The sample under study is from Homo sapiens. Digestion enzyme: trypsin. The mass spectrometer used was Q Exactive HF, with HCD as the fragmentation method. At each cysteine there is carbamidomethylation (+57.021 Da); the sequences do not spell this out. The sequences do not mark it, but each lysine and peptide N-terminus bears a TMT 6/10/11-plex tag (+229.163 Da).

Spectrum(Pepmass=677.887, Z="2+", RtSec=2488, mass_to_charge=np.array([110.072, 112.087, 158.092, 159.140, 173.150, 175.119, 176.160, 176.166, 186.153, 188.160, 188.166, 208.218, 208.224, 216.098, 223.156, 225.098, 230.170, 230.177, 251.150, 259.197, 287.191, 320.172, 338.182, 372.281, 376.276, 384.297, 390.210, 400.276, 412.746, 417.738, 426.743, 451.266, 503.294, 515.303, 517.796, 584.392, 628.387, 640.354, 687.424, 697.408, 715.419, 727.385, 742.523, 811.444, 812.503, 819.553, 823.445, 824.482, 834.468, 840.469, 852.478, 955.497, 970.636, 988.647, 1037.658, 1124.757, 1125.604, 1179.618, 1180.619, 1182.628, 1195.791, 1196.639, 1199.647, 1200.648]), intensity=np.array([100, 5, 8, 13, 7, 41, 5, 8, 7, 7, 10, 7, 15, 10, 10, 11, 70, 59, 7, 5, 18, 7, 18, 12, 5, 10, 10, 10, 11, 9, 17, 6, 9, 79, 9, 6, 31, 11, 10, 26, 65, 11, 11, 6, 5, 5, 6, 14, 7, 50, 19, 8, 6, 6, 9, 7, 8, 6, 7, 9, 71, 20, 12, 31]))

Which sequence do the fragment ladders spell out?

With m/z 677.887 and charge 2+, the precursor has a neutral mass of 1353.759 Da.

Reading the y ions from the C-terminus, with water plus a proton (19.018) as the start:
y1 175.119: +156.101 = R
y3 390.210: +215.091 = maybe N + T, or Q + S; order not shown
y4 503.294: +113.084 = L/I
y5 640.354: +137.060 = H
y6 727.385: +87.031 = S
y7 840.469: +113.084 = L/I
y8 955.497: +115.028 = D
MH+ exceeds the last y ion by 399.27, corresponding to maybe A + V, or G + L/I, after taking off the terminal +229.16; order not shown

b series from the N-terminal end, starting value H+ (1.007):
b1 287.191: +286.184 = G with the terminal +229.16
b2 400.276: +113.085 = L/I
b3 515.303: +115.027 = D
b4 628.387: +113.084 = L/I
b5 715.419: +87.032 = S
b6 852.478: +137.059 = H

What the steps support is GLDLSHL[215.091]R; they leave the rest open. L stands for leucine or isoleucine, which have the same mass.

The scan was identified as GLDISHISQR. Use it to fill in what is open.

SQ accounts for the 215.091 gap (calc. 215.091).
Its calculated mass is 1353.757 Da, and the precursor gives 1353.759.

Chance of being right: 0.99
Peaks accounted for:
110.072	H immonium
515.303	b3
230.170	intact tag
715.419	b5
840.469	y7
175.119	y1
628.387	b4
697.408	b5-H2O
852.478	b6
287.191	b1
338.182	int(ISH)
426.743	b6^2
824.482	a6
372.281	a2
727.385	y6
225.098	int(SH)
640.354	y5
687.424	a5
400.276	b2
390.210	y3
216.098	int(SQ)
223.156	int(HI-CO)
417.738	b6-H2O^2
503.294	y4
517.796	b8-H2O^2
158.092	y1-NH3
955.497	y8
251.150	int(HI)
834.468	b6-H2O
320.172	int(ISH-H2O)
451.266	int(ISHI)
823.445	y7-NH3
259.197	a1
112.087	R-NH3 immonium